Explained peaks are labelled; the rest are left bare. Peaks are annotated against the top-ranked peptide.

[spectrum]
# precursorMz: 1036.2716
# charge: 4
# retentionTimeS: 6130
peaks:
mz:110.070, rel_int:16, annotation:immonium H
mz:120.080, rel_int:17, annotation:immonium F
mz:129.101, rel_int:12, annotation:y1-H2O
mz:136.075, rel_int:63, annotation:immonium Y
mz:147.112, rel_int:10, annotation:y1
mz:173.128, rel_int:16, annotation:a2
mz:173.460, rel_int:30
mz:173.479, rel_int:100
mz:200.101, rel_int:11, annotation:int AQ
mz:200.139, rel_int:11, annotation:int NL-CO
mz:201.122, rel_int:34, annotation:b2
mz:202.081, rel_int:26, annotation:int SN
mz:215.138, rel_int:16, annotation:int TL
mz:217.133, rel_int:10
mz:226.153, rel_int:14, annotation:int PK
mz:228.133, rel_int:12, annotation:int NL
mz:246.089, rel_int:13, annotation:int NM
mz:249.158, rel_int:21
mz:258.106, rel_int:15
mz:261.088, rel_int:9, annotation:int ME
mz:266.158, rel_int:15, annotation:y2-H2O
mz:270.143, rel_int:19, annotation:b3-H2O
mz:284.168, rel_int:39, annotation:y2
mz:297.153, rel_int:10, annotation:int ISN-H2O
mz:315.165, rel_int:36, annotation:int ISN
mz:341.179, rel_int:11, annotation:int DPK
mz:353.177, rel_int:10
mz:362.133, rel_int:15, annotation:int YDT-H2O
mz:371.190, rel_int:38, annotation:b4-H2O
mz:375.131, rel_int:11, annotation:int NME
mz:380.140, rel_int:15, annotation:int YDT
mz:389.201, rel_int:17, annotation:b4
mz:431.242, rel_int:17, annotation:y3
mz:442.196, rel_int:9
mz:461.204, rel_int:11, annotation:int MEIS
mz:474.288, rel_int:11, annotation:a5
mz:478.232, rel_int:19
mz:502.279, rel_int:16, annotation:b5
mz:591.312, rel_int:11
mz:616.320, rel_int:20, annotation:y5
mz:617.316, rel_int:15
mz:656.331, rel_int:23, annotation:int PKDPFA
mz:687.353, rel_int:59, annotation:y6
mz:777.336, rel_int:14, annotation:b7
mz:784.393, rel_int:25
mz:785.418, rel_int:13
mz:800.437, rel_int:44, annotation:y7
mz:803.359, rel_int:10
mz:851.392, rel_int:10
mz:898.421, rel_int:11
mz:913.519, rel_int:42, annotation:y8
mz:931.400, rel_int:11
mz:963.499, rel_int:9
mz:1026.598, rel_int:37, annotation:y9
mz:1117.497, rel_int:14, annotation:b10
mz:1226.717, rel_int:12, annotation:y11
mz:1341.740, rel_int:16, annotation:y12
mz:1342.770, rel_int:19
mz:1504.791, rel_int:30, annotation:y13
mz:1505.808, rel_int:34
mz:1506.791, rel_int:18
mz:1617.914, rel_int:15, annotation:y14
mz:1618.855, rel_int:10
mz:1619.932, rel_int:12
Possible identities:
#1 ISSTLC(+57.02)DPKDPFAQNMEISNLYIYDTVLLLANAFHK (90%)
Modifications: carbamidomethylation on C6
Molecular formula: C187H289N45O57S2
Bonds covered: 17 of 35
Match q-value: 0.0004
Protein: Glutamate receptor ionotropic, delta-2 (GRID2, O43424)
Protein's organism: Homo sapiens
Measured neutral mass: 4141.057 Da
Order taken from the database: I1-S2, S3-T4, C6-D7, P8-D10, P11-Y22, T26-V27, N32-A33

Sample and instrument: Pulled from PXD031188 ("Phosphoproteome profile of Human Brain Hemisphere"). Organism of origin: Homo sapiens. Phosphoproteome map of neuroanatomical regions of the human brain, comparing left and right hemispheres and regions. Tissue from each region and hemisphere was phospho-enriched and analysed by label-free LC-MS/MS. Tissue lysis with protease/phosphatase inhibitors, DTT/iodoacetamide, trypsin digestion, desalting, TiO2 phosphopeptide enrichment; label-free LC-MS/MS on Orbitrap Fusion, MaxQuant analysis. Peptides were produced with trypsin as the protease. Spectra were recorded on Orbitrap Fusion using HCD fragmentation.